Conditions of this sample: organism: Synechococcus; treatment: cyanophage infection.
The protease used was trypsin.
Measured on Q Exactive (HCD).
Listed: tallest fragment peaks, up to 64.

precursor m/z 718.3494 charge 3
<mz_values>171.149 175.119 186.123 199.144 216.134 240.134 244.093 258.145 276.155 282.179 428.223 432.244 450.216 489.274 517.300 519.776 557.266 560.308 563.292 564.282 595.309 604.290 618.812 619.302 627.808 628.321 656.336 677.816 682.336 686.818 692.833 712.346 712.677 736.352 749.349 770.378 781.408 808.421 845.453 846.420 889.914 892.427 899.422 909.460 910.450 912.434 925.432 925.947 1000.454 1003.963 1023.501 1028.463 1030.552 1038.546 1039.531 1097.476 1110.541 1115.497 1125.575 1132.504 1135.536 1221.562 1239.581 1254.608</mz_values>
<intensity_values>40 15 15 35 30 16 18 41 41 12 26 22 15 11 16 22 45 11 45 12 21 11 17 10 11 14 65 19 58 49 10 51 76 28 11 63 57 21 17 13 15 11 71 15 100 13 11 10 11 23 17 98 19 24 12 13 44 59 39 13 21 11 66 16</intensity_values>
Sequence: [Carbamidomethyl]-RVDEVNEESKEVSYGVEK
ID confidence: 0.45
Competing matches: RVD[Carbamidomethyl]EVNEESKEVSYGVEK, probability 0.20
Labelled peaks for the first candidate: 276.155 is y2, 432.244 is y4, 595.309 is y5, 682.336 is y6, 781.408 is y7, 910.450 is y8, 1038.546 is y9, 519.776 is y9^2+, 1125.575 is y10, 563.292 is y10^2+, 1254.608 is y11, 627.808 is y11^2+, 749.349 is y13^2+, 428.223 is b3, 557.266 is b4, 656.336 is b5, 770.378 is b6, 899.422 is b7, 450.216 is b7^2+, 1028.463 is b8, 1115.497 is b9, 686.818 is b11^2+, 736.352 is b12^2+, 889.914 is b15^2+, 1003.963 is b17^2+, 258.145 is y2-H2O, 618.812 is y11-H2O^2+, 619.302 is y11-NH3^2+, 1097.476 is b9-H2O, 677.816 is b11-H2O^2+, 712.346 is precursor-H2O^3+, 712.677 is precursor-NH3^3+, 216.134 is int. SK, 244.093 is int. NE